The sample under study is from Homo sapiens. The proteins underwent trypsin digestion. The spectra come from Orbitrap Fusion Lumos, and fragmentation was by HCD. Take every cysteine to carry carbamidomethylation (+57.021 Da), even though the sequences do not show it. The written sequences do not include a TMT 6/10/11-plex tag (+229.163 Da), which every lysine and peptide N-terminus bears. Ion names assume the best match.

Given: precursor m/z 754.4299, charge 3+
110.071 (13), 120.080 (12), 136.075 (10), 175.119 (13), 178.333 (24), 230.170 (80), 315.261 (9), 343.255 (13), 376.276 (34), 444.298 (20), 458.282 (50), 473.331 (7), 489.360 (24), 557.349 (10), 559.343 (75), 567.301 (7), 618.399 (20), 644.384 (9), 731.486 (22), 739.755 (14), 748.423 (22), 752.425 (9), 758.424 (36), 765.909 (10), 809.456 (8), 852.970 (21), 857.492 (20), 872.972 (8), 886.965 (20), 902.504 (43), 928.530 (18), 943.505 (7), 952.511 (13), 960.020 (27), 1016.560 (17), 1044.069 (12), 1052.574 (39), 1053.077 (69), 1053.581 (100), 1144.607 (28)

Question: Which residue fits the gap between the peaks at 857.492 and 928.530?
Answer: The difference is 71.038, which corresponds to alanine (A), residue mass 71.037.

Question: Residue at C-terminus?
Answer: K = lysine.

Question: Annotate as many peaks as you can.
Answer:
| m/z | ion |
|---|---|
| 376.276 | y1 +K |
| 489.360 | y2 +L |
| 618.399 | y3 +E |
| 731.486 | y4 +L |
| 444.298 | y5++ +R |
| 559.343 | y7++ +TE |
| 752.425 | y11++ |
| 809.456 | y12++ +N |
| 852.970 | y13++ +S |
| 902.504 | y14++ +V |
| 960.020 | y15++ +D |
| 343.255 | b1 +L |
| 458.282 | b2 +D |
| 557.349 | b3 +V |
| 644.384 | b4 +S |
| 758.424 | b5 +N |
| 857.492 | b6 +V |
| 928.530 | b7 +A |
| 1144.607 | b9 +TD |
| 765.909 | b12++ +TER |
| 886.965 | b14++ +LE |
| 943.505 | b15++ +L |
| 315.261 | a1 |
| 748.423 | p-H2O+++ |
| 230.170 | whole tag |

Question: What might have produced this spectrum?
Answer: {"LDVSNVATDTERLELK": "confident"}

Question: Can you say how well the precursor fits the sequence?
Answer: The deviation from the calculated m/z of 754.4300 is -0.1 ppm.

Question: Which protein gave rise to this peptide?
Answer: Lipopolysaccharide-responsive and beige-like anchor protein (LRBA, P50851), residues 1244 to 1259.